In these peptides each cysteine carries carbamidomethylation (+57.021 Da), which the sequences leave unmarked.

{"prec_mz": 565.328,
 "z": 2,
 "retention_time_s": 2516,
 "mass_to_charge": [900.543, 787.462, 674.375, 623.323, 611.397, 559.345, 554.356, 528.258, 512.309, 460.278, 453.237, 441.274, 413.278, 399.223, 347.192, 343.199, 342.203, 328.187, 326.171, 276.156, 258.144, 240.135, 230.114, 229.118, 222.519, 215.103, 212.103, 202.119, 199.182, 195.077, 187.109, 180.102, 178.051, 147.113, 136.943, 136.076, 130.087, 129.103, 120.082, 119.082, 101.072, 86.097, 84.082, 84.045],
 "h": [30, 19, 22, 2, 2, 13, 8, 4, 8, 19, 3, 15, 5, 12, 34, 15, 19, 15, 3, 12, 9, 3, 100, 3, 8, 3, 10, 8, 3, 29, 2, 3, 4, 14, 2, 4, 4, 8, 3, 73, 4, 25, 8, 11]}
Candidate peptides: unassigned
Measured neutral mass: 1128.641 Da

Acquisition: Protease for the digest: trypsin. Precursor fragmentation: HCD.